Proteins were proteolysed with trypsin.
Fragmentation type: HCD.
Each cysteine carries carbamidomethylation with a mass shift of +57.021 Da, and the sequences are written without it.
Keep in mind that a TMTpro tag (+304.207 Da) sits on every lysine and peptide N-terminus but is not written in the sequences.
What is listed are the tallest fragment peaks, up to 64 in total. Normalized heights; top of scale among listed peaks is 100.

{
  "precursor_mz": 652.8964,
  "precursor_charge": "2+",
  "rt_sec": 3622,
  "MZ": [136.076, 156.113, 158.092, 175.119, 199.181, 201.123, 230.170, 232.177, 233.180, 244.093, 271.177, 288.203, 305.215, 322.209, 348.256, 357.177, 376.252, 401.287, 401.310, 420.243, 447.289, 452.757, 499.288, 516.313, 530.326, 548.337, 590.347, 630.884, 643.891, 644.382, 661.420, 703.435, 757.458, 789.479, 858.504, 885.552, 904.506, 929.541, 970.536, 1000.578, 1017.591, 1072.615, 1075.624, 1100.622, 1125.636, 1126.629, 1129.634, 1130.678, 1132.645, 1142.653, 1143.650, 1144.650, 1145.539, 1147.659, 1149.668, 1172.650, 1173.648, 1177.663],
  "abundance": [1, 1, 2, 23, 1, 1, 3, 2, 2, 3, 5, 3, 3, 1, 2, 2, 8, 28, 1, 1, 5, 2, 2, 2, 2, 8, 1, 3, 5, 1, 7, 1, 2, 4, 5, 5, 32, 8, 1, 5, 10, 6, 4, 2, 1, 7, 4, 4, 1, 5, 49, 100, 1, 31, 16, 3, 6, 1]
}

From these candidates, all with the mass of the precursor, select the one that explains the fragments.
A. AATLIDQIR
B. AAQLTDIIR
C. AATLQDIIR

C. Ion types: b and y; matched: 12 for A, 12 for B and 15 for C.

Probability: 0.99
Assignments: 158.092 y1-17, 175.119 y1, 271.177 y2-17, 288.203 y2, 305.215 tag ion, 348.256 a1, 357.177 int LQD, 376.252 b1, 401.287 y3, 447.289 b2, 499.288 y4-17, 516.313 y4, 530.326 b3-18, 548.337 b3, 643.891 p-18^2+, 661.420 b4, 757.458 y6, 789.479 b5, 858.504 y7, 904.506 b6, 929.541 y8, 1017.591 b7, 1130.678 b8